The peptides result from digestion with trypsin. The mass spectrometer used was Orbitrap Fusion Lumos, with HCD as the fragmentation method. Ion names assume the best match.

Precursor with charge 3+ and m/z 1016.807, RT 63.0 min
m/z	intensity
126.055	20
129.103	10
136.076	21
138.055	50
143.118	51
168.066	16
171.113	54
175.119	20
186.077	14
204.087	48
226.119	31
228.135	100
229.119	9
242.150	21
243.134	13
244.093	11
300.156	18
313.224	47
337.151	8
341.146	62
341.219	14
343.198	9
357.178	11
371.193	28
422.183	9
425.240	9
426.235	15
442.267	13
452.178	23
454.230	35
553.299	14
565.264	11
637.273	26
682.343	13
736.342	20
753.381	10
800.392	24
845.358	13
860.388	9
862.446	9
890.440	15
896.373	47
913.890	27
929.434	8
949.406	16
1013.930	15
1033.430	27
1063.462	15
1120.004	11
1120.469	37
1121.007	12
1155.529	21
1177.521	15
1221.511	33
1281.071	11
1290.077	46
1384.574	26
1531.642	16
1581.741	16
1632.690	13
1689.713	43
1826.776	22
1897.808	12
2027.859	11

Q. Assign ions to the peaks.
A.
* 175.12 = y1 +R
* 422.18 = y3 +SC(cam)
* 637.27 = y5 +NT
* 736.34 = y6 +V
* 896.37 = y7 +C(cam)
* 1033.43 = y8 +H
* 1120.47 = y9 +S
* 1221.51 = y10 +T
* 1384.57 = y11 +Y
* 1531.64 = y12 +F
* 1632.69 = y13 +T
* 1689.71 = y14 +G
* 845.36 = y14(2+)
* 1826.78 = y15 +H
* 913.89 = y15(2+)
* 1897.81 = y16 +A
* 949.41 = y16(2+)
* 1013.93 = y17(2+) +E
* 1063.46 = y18(2+) +V
* 1120.00 = y19(2+) +L
* 1177.52 = y20(2+) +D
* 1290.08 = y22(2+) +PQ
* 171.11 = b2 +VA
* 228.14 = b3 +G
* 341.22 = b4 +L
* 1281.07 = y22-H2O(2+)
* 143.12 = a2
* 313.22 = a4
* 226.12 = internal PQ
* 229.12 = internal DL
* 242.15 = internal AGL
* 243.13 = internal LE
* 244.09 = internal QD
* 300.16 = internal GLE
* 341.15 = internal PQD
* 357.18 = internal QDL
* 371.19 = internal AGLE
* 454.23 = internal PQDL
* 553.30 = internal PQDLV
* 682.34 = internal PQDLVE
* 136.08 = imm(Y)

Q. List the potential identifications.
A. VAGLEPQDLVEAHGTFYTSHC(cam)VNTSC(cam)R
Reliability: secure, 99%
Also possible: none
Likely also present: ASQPSPPAQEAGYSTLAQSYTPDHPSELPEEPSSPQER (4+), giving y7 800.39, y8 929.43, y10 1155.53, y14 1581.74